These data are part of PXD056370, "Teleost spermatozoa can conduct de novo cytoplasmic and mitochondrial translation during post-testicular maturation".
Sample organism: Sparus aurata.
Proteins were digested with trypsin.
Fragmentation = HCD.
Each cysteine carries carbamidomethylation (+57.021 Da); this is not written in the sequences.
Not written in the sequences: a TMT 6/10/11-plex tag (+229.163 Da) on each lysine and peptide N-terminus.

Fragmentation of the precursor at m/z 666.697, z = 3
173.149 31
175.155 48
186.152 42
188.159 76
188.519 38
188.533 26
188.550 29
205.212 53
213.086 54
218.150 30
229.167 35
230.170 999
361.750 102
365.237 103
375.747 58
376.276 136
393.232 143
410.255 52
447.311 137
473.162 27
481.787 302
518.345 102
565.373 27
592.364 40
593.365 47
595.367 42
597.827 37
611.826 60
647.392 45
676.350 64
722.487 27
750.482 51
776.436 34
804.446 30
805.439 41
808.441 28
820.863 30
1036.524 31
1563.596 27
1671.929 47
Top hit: YKPDMEEEAAK
Posterior probability: 99%
Not ruled out: none
Molecular formula: C80[13C]12H147N16[15N]3O27S | Monoisotopic mass: 1997.0748 Da | Share of listed intensity explained: 70% | Cleavages seen: 8 of 10 | Protein match: Proteasome subunit beta (PSMB7, A0A671XMX3) | Taxon: Sparus aurata | Order not shown by the fragments: P3-D4, M5-E6
Peak annotations:
173.149 31 unknown
175.155 48 unknown
186.152 42 unknown
188.159 76 unknown
188.519 38 unknown
188.533 26 unknown
188.550 29 unknown
205.212 53 unknown
213.086 54 unknown
218.150 30 unknown
229.167 35 unknown
230.170 999 intact tag
361.750 102 unknown
365.237 103 a1
375.747 58 b2 2+
376.276 136 y1
393.232 143 b1
410.255 52 unknown
447.311 137 y2
473.162 27 int PDME
481.787 302 b4 2+
518.345 102 y3
565.373 27 unknown
592.364 40 unknown
593.365 47 unknown
595.367 42 unknown
597.827 37 unknown
611.826 60 b6 2+
647.392 45 y4
676.350 64 b7 2+
722.487 27 a2
750.482 51 b2
776.436 34 y5
804.446 30 unknown
805.439 41 unknown
808.441 28 unknown
820.863 30 unknown
1036.524 31 y7
1563.596 27 unknown
1671.929 47 unknown